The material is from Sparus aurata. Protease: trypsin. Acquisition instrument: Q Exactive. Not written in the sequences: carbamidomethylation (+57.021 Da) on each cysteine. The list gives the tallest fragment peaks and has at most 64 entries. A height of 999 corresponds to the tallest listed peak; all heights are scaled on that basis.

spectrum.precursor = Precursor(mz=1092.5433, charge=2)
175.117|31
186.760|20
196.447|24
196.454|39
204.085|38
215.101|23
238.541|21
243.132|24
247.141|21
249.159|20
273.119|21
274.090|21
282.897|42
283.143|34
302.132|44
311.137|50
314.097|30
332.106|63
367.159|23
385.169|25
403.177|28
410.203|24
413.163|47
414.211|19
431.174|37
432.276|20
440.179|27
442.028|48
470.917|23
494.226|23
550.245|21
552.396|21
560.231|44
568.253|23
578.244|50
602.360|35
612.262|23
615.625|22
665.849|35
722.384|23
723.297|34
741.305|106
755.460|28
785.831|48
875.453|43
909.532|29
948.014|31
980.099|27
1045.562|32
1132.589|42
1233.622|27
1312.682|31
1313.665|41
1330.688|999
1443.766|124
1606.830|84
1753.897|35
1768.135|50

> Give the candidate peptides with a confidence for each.
ESDVFYIPTSGLSGENLVTR (99%)

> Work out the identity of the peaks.
175.117 -> y1, 215.101 -> internal DV, 247.141 -> internal VF, 283.143 -> internal FY-CO, 302.132 -> internal SDV, 311.137 -> internal FY, 314.097 -> b3-H2O, 332.106 -> b3, 403.177 -> a4, 410.203 -> internal VFY, 413.163 -> b4-H2O, 431.174 -> b4, 550.245 -> a5, 560.231 -> b5-H2O, 578.244 -> b5, 602.360 -> y5, 665.849 -> y13^2, 722.384 -> y14^2, 723.297 -> b6-H2O, 741.305 -> b6, 875.453 -> y8, 1045.562 -> y10, 1132.589 -> y11, 1233.622 -> y12, 1312.682 -> y13-H2O, 1313.665 -> y13-NH3, 1330.688 -> y13, 1443.766 -> y14, 1606.830 -> y15, 1753.897 -> y16

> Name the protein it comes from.
HBS1-like protein (HBS1L, A0A671W8W9), residues 453 to 472.